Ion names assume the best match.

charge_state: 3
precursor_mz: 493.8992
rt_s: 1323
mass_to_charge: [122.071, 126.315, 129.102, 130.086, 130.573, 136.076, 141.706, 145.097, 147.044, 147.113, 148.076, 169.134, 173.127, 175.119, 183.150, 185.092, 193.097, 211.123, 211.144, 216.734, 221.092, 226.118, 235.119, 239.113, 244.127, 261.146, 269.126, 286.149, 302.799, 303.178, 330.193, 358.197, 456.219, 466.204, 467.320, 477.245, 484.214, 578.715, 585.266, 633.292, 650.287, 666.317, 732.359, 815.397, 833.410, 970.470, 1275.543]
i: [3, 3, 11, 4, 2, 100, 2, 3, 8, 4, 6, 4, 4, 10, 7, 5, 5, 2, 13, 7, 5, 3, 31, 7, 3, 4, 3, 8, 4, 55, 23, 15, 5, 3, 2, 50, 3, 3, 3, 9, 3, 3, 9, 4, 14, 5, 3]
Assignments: {"175.119": "y1", "303.178": "y2", "633.292": "y5", "732.359": "y6", "833.410": "y7", "970.470": "y8", "221.092": "b2", "286.149": "y2-NH3", "815.397": "y7-H2O", "193.097": "a2", "239.113": "internal-TH", "136.076": "Imm-Y"}
Peptide call: YGSTTHTVNTDQR, high
Modified residues: none
Chemical formula: C60H94N20O24
Precursor mass error: +0.5 ppm
Explained intensity: 48%
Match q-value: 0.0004
Residues whose order the peaks leave open: Y1-G2, S3-T5, N9-D11

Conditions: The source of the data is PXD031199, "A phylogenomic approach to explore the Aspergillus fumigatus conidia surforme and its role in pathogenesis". Trypsin shaving of 1e9 conidia for 5 min at 37 C, filtered, acidified, dried; nanoLC (C18, 90 min gradient) on Q Exactive HF, Top15 DDA, positive mode. Conditions of this sample: material: conidial surface peptides (trypsin shaving); medium: potato dextrose agar. Peptides were produced with trypsin as the protease. MS used: Q Exactive HF.